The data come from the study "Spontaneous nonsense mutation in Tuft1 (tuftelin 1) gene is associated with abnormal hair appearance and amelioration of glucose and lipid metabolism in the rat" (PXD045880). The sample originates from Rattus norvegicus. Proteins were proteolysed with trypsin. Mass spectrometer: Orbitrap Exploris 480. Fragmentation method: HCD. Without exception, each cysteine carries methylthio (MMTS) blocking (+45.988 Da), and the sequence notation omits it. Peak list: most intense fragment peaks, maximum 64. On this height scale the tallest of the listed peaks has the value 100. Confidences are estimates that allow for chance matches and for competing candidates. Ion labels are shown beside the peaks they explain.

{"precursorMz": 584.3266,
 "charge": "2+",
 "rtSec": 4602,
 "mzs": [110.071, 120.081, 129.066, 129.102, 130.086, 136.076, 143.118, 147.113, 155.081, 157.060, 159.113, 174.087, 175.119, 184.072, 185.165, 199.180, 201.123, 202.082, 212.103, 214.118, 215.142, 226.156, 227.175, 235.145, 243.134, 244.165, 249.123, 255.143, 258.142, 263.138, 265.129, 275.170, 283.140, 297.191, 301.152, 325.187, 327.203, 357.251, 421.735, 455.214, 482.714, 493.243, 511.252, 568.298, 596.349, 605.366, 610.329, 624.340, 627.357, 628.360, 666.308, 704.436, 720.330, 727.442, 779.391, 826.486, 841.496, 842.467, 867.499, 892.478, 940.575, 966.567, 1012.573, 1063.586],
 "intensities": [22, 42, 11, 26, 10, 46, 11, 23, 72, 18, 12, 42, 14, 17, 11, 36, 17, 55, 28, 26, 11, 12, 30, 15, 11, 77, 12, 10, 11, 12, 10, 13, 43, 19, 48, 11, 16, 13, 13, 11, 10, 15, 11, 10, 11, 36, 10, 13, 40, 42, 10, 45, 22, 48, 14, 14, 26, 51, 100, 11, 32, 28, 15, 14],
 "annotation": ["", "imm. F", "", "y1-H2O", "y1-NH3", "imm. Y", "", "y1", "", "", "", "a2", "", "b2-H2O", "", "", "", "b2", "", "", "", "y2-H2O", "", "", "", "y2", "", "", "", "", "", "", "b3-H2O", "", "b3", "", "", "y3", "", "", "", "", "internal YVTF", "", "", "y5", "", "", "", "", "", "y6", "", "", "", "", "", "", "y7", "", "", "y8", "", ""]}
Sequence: NSVYVTFLPK
Estimated confidence: 99%
Other possibilities: none
Molecular formula: C56H86N12O15
Monoisotopic mass: 1166.6336 Da
Mass error: +4.4 ppm
Intensity explained: 43%
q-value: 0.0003
Taxon: Rattus norvegicus
Measured neutral mass: 1166.639 Da